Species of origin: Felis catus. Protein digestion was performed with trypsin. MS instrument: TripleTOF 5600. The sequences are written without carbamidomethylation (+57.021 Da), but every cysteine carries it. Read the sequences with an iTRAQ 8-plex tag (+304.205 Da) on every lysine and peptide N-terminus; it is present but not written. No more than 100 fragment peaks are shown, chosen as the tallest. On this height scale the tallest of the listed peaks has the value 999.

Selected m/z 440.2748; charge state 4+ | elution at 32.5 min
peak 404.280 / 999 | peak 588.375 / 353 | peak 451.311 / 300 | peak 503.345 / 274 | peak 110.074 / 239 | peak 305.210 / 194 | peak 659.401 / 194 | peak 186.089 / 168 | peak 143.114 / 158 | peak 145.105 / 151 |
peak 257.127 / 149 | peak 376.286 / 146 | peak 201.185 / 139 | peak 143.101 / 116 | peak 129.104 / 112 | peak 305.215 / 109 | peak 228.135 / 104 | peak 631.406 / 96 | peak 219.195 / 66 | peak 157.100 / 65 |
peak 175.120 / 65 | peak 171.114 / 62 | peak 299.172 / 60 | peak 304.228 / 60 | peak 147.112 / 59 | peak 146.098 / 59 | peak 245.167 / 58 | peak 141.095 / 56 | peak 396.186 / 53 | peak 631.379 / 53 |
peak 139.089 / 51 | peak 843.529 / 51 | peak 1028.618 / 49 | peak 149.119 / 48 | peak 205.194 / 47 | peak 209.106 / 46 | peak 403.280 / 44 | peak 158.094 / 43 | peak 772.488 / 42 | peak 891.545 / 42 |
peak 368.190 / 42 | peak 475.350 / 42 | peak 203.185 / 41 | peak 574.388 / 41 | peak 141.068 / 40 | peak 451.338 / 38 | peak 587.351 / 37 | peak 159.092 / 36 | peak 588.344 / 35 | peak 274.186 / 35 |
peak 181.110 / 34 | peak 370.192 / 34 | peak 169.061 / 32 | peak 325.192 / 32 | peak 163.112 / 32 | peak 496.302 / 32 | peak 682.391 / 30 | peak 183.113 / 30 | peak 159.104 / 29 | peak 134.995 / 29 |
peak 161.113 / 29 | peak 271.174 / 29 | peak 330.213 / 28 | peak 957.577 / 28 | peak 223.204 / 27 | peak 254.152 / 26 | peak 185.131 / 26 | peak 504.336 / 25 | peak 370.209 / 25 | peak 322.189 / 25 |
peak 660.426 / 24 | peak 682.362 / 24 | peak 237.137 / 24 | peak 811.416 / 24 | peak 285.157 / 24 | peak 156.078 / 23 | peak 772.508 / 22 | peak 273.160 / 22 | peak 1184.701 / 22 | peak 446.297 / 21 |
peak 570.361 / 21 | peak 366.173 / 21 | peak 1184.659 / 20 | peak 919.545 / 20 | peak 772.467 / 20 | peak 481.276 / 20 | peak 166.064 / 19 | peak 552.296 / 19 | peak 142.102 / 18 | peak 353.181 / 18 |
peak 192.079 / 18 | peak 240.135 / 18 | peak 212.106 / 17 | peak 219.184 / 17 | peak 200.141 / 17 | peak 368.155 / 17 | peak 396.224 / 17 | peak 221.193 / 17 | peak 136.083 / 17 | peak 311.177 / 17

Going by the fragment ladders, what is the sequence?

The precursor, m/z 440.2748 with charge state 4+, has neutral mass 1757.070 Da.

The y ions, taken from the C-terminus, build up from water plus a proton (19.018):
y1 451.311: +432.293 = K(+304.21)
y2 588.375: +137.064 = H
y3 659.401: +71.026 = A
y4 772.488: +113.087 = L/I
y5 843.529: +71.041 = A
y6 957.577: +114.048 = N
y7 1028.618: +71.041 = A
y ion 1184.701: +156.083 = a gap that fits R, or G + V (order open)
Remaining mass between the last y ion and MH+: 573.38 = a gap that fits L/I + R, after taking off the terminal +304.21 (order open)

b series (read from the N-terminus; start 1.007, a proton):
b1 404.280: +403.273 = V with the terminal +304.21
b2 503.345: +99.065 = V
b3 574.388: +71.043 = A
b4 631.406: +57.018 = G

From b 631.406, y 1028.618 and the neutral mass: 99.06 = V

The matching sequence is VVAGVANALAHK, which has a calculated mass of 1757.077 Da. Telling L from I takes more than these masses.

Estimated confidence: high, 99%
Peak identities:
imm(H) 110.074
internal VAG 228.135
internal VAN 285.157
internal NAL 299.172
tag ion 305.210
internal LAH 322.189
y3++ 330.213
internal ANAL 370.209
a1 376.286
b1 404.280
y1 451.311
a2 475.350
b2 503.345
y2-H2O 570.361
b3 574.388
y2 588.375
b4 631.406
y3 659.401
y4 772.488
y5 843.529
y6 957.577
y7 1028.618
y9 1184.701